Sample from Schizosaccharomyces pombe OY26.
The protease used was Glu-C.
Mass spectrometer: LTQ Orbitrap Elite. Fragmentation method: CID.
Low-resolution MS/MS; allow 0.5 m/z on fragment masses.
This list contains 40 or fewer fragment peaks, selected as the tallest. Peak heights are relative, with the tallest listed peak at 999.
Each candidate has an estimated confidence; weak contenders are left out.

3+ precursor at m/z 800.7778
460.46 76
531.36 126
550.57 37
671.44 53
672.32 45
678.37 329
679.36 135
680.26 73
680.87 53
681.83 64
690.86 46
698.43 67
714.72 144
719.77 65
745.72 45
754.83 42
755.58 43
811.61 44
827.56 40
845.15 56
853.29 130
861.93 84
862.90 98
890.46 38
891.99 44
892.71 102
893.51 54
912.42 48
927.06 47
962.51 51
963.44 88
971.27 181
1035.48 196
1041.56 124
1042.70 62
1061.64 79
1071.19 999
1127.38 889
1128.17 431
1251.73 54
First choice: LTKAGNVEVEPIWATIFAKALE
Match probability: 70%
Close rivals: LTKAANVDVEPIWATIFAKALE [20%]
Measured neutral mass: 2399.312 Da
Labelled peaks (top candidate): y5 (531.36) | y12-H2O^2 (671.44) | y6 (678.37) | y6 M+1 (679.36) | b16-H2O^2 (853.29) | b16^2 (861.93) | y8 (892.71) | b9 (912.42) | y9 (963.44) | b18^2 (971.27) | b19^2 (1035.48) | b10 (1041.56) | b10 M+1 (1042.70) | b20-H2O^2 (1061.64) | b21^2 (1127.38) | b12 (1251.73)